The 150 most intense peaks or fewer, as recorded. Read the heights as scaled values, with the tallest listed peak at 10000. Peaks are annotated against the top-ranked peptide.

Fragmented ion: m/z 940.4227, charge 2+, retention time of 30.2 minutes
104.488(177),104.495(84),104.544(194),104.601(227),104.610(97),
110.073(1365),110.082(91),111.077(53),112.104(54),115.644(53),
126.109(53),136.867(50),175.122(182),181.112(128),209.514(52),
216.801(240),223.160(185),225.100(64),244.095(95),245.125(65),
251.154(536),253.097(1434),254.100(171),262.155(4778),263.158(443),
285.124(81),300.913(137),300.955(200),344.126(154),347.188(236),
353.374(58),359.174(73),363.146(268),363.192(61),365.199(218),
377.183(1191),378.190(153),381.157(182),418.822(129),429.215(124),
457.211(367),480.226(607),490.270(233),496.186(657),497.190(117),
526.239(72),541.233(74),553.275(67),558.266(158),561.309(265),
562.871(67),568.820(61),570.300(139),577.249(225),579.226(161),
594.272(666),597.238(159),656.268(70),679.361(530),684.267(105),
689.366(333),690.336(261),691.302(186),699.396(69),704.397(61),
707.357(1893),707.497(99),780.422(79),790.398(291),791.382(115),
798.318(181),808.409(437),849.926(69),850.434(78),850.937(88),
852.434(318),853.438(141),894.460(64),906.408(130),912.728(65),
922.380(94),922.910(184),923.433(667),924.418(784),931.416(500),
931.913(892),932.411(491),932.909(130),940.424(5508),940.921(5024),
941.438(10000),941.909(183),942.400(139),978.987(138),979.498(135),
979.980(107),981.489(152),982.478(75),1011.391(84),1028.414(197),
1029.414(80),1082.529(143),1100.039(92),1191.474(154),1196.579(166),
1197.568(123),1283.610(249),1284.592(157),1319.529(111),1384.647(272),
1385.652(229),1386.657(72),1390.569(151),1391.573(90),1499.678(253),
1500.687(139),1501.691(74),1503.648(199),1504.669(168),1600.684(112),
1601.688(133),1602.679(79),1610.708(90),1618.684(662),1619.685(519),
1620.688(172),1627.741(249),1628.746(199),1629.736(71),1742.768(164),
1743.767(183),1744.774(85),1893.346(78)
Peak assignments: 110.073 [imm(H)], 111.077 [imm(H) isotope], 175.122 [y1+], 225.100 [a2+], 244.095 [internal DQ], 245.125 [y2-NH3+], 253.097 [b2+], 254.100 [b2+ isotope], 262.155 [y2+], 263.158 [y2+ isotope], 359.174 [y3-H2O+], 363.146 [b3-H2O+], 377.183 [y3+], 378.190 [y3+ isotope], 381.157 [b3+], 490.270 [y4+], 496.186 [b4+], 497.190 [b4+ isotope], 561.309 [y5+], 579.226 [b5-H2O+], 597.238 [b5+], 656.268 [a6+], 684.267 [b6+], 689.366 [y6+], 798.318 [b7+], 852.434 [y7+], 853.438 [y7+ isotope], 931.416 [precursor-H2O++], 931.913 [precursor-NH3++], 932.411 [precursor-NH3++ isotope], 932.909 [precursor-NH3++ 2nd isotope], 940.424 [precursor++], 940.921 [precursor++ isotope], 1011.391 [b9-NH3+], 1028.414 [b9+], 1029.414 [b9+ isotope], 1082.529 [y9+], 1191.474 [b10+], 1196.579 [y10+], 1283.610 [y11+], 1319.529 [b11+], 1384.647 [y12+], 1385.652 [y12+ isotope], 1386.657 [y12+ 2nd isotope], 1390.569 [b12+], 1391.573 [b12+ isotope], 1499.678 [y13+], 1500.687 [y13+ isotope], 1501.691 [y13+ 2nd isotope], 1503.648 [b13+], 1600.684 [b14-H2O+], 1601.688 [b14-H2O+ isotope], 1602.679 [b14-H2O+ 2nd isotope], 1610.708 [y14-NH3+], 1618.684 [b14+], 1619.685 [b14+ isotope], 1620.688 [b14+ 2nd isotope], 1627.741 [y14+], 1628.746 [y14+ isotope], 1629.736 [y14+ 2nd isotope], 1742.768 [y15+], 1743.767 [y15+ isotope], 1744.774 [y15+ 2nd isotope]
Rank 1: HDQDTSNTEYQALN(+0.98)SR [99%]
Modified residues: deamidation on N14
Precursor error: +17.5 ppm
Explained intensity: 57%
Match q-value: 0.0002
Source protein: Oligopeptidase F (pepF, A0A1D2KUE0)

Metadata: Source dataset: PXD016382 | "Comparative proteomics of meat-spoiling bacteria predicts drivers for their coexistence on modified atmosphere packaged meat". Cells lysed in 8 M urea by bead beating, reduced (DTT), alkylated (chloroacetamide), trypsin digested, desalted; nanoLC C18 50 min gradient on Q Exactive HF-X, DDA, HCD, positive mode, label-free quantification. Sample conditions: material: bacterial cells; medium: meat simulation medium; time: exponential growth phase. The protease used was trypsin. Recorded with HCD fragmentation (instrument: Q Exactive HF-X).